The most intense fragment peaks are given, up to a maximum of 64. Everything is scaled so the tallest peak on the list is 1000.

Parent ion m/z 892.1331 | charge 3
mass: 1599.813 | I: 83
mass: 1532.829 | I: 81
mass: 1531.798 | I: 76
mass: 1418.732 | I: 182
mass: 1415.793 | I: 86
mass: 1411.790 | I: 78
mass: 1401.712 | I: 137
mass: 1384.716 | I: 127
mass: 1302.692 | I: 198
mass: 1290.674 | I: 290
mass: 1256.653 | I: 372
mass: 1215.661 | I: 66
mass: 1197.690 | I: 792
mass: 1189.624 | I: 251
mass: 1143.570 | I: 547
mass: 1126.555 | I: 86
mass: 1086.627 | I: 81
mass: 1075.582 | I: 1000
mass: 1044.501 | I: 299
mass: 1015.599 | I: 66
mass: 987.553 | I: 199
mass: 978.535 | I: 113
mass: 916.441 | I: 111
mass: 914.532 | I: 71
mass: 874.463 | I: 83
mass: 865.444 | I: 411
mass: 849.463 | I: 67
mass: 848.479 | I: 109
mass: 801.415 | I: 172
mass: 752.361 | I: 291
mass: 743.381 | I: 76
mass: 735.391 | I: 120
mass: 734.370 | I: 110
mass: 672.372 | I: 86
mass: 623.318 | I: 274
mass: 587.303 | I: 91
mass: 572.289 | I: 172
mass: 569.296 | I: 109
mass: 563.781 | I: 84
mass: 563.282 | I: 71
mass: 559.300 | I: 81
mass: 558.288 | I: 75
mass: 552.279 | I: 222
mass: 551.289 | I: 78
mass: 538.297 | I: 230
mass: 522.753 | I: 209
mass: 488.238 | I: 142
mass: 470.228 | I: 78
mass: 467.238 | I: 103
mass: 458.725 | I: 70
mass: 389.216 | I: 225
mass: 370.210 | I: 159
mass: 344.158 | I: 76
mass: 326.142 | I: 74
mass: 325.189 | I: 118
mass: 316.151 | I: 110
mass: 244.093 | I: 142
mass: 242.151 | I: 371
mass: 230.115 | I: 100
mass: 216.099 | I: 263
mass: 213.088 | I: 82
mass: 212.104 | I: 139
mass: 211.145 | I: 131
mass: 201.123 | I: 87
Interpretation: KQTGGSLEDQVIQTNPILEAYGNAK
How sure: 99%
Next best: none in contention
Formula: C115H188N32O41
Calculated mass: 2673.3610 Da
Error: +6.2 ppm
Cleavages seen: 15 of 24
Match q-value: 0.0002
Ion assignments: y10 at 1075.582; b11 at 1143.570; y8 at 865.444; b12 at 1256.653; internal IQ at 242.151; b10 at 1044.501; y7 at 752.361; y12 at 1290.674; y6 at 623.318; internal TN at 216.099; y11 at 1189.624; y10(2+) at 538.297; y4 at 389.216; y5 at 552.279; b10(2+) at 522.753; y13 at 1418.732; b11(2+) at 572.289; b8 at 801.415; internal DQ at 244.093; internal NP at 212.104; y13-17 at 1401.712; internal PI at 211.145; b13 at 1384.716; internal NPI at 325.189; y9 at 978.535; b9 at 916.441; internal QT at 230.115; y2-17 at 201.123; b7 at 672.372; b11-18(2+)+i at 563.781; b15 at 1599.813; internal QTN at 344.158; b14(2+) at 743.381; b11-18(2+) at 563.282; b9(2+) at 458.725

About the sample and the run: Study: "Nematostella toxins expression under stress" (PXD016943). The material is from Nematostella vectensis. Recorded for this sample: material: whole polyps (3 females pooled); strain: North Carolina population; treatment: control (20 °C, normal conditions). Proteins were digested with trypsin. Setup: Q Exactive, HCD.